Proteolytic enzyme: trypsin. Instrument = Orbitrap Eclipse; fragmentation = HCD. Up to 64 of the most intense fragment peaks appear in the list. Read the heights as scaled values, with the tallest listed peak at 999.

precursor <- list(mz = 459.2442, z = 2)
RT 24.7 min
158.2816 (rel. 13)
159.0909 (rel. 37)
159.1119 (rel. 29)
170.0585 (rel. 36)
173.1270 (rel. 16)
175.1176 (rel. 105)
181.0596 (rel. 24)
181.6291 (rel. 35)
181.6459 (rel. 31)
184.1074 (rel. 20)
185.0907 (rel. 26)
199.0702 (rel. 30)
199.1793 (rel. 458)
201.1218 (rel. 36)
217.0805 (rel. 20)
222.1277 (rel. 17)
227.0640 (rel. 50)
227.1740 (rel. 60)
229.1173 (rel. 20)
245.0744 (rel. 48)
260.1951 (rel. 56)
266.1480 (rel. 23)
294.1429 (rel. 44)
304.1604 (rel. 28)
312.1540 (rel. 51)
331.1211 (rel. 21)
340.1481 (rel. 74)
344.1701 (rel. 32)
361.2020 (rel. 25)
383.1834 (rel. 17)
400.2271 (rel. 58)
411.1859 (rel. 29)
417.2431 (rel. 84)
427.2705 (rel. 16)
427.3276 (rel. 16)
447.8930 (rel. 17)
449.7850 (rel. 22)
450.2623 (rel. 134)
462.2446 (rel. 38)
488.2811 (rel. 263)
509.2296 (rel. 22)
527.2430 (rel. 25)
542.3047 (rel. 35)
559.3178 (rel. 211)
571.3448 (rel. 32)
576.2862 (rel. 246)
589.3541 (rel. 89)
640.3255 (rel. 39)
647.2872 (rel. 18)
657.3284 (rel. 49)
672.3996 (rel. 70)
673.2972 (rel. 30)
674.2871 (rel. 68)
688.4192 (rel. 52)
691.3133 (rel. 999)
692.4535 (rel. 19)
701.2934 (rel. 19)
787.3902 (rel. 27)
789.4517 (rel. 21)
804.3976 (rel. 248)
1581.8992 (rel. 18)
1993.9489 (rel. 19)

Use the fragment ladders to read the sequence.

At charge 2+, a precursor m/z of 459.2442 gives a neutral mass of 916.474 Da.

From a start of water plus a proton (19.018), the y ions read from the C-terminal end:
y1 175.1176: +156.0998 = R
y3 462.2446: +287.1270 = maybe M + R, or T + W; order not shown
y4 576.2862: +114.0416 = N
y5 691.3133: +115.0271 = D
y6 804.3976: +113.0843 = L/I
Step from the last y ion to MH+: 113.08 = L/I

These singly charged ions give only part of the sequence: LLDN<287.1270>R. I and L are not distinguished.

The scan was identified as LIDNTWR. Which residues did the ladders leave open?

The gap of 287.1270 is TW, calculated 287.127.
The peptide's calculated mass is 916.477 Da.

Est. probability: 0.99
Labelled peaks:
mz,ion
691.3133,y5
199.1793,a2
804.3976,y6
576.2862,y4
175.1176,y1
674.2871,y5-NH3
227.1740,b2
462.2446,y3
159.0909,imm(W)
201.1218,internal ID-CO
344.1701,y2-NH3
673.2972,y5-H2O
331.1211,internal DNT
229.1173,internal ID